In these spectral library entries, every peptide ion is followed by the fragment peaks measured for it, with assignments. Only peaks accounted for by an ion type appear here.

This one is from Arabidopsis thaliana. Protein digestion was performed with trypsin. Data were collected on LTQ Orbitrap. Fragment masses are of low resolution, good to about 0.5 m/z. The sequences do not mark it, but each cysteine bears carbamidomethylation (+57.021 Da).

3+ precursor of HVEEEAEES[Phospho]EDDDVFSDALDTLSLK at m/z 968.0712
347.26	9% (y3)
561.44	8% (y5)
624.33	4% (b5)
658.44	5% (y6-H2O)
676.49	24% (y6)
695.41	5% (b6)
748.92	6% (b13-H3PO4^2)
789.42	18% (y7)
790.23	5% (y7 13C)
797.73	10% (b13^2)
847.19	22% (b14^2)
860.51	14% (y8)
872.03	22% (b15-H3PO4^2)
915.53	12% (b16-H3PO4^2)
920.94	34% (b15^2)
935.53	34% (parent-H3PO4^3)
953.39	13% (b8)
1008.69	16% (b18-H3PO4^2)
1044.60	5% (y10-H2O)
1057.56	24% (b18^2)
1062.50	34% (y10)
1063.53	6% (y10 13C)
1064.91	19% (b19-H3PO4^2)
1104.70	9% (y19^2)
1114.21	58% (b19^2)
1122.51	6% (b20-H3PO4^2)
1140.11	3% (y20^2)
1171.69	18% (b20^2)
1173.04	6% (b21-H3PO4^2)
1191.53	9% (y11-H2O)
1209.45	41% (y11)
1220.23	12% (y22-H3PO4^2)
1229.40	17% (b22-H3PO4^2)
1278.67	100% (b22^2)
1322.24	25% (b23^2)
1364.40	3% (b11)
1378.93	26% (b24^2)
1594.49	4% (b13)
1693.51	6% (b14)
Probability: 99%

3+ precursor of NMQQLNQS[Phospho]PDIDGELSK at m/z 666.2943
487.45	15% (y9^2)
502.22	4% (b4)
521.86	3% (y10-H3PO4^2)
533.32	4% (y5)
570.86	16% (y10^2)
598.30	9% (b5-NH3)
599.28	3% (b5-NH3 13C)
615.28	47% (b5)
616.30	6% (b5 13C)
633.82	90% (parent-H3PO4^3)
642.79	3% (y12-H3PO4^2)
648.37	11% (y6)
649.41	3% (y6 13C)
691.79	100% (y12^2)
729.31	5% (b6)
730.23	2% (b6 13C)
748.38	10% (y13^2)
812.47	7% (y14^2)
840.31	2% (b7-NH3)
857.28	8% (b7)
858.42	2% (b7 13C)
882.51	2% (b15^2)
973.47	5% (y9)
974.40	2% (y9 13C)
1024.29	2% (b8)
1140.37	5% (y10)
1141.42	2% (y10 13C)
Probability: 99%

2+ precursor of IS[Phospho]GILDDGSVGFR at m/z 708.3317
353.26	2% (b4-H3PO4)
379.40	3% (y3)
451.15	3% (b4)
466.40	3% (b5-H3PO4)
478.49	2% (y4)
581.39	1% (b6-H3PO4)
622.47	6% (y6)
659.51	100% (parent-H3PO4^2)
679.31	3% (b6)
696.41	2% (b7-H3PO4)
737.46	5% (y7)
738.38	2% (y7 13C)
794.40	2% (b7)
852.44	9% (y8)
853.51	2% (y8 13C)
939.45	2% (b10-H3PO4)
965.42	11% (y9)
966.52	3% (y9 13C)
Probability: 99%

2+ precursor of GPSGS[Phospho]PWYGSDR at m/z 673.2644
224.21	3% (b3-H2O)
368.23	6% (b5-H3PO4)
434.28	18% (y4)
435.37	1% (y4 13C)
475.27	3% (y8-H3PO4^2)
503.79	4% (y9-H3PO4^2)
547.36	4% (y10-H3PO4^2)
597.45	12% (y5)
598.40	4% (y5 13C)
624.24	100% (parent-H3PO4^2)
783.33	4% (y6)
814.37	7% (b8-H3PO4)
815.38	2% (b8-H3PO4 13C)
862.35	3% (y7-H2O)
863.36	2% (y7-H2O 13C)
880.43	45% (y7)
881.54	14% (y7 13C)
949.37	3% (y8-H3PO4)
1006.49	4% (y9-H3PO4)
1007.44	2% (y9-H3PO4 13C)
1093.43	3% (y10-H3PO4)
1094.46	2% (y10-H3PO4 13C)
1104.31	5% (y9)
1105.46	2% (y9 13C)
1171.43	2% (b11)
1172.44	2% (b11 13C)
1191.38	3% (y10)
Probability: 99%

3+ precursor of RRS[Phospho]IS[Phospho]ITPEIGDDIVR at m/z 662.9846
248.29	3% (b4-H3PO4^2)
331.84	6% (b5-H3PO4^2)
388.39	9% (b6-H3PO4^2)
438.91	8% (b7-H3PO4^2)
502.39	5% (y4)
507.47	40% (y9^2)
552.01	5% (b9-H3PO4^2)
557.91	16% (y10^2)
600.97	10% (b9^2)
608.60	17% (b10-H3PO4^2)
630.60	100% (parent-H3PO4^3)
648.45	14% (b10-H2O^2)
674.39	5% (y6)
685.80	3% (b11^2)
775.31	8% (b6-H3PO4)
776.34	2% (b6-H3PO4 13C)
787.51	9% (y7)
788.55	5% (y7 13C)
873.32	6% (b6)
874.24	1% (b6 13C)
956.39	18% (b7-H2O)
974.35	8% (b7)
975.44	4% (b7 13C)
1013.47	34% (y9)
1014.59	16% (y9 13C)
1114.61	5% (y10)
1115.60	3% (y10 13C)
Probability: 99%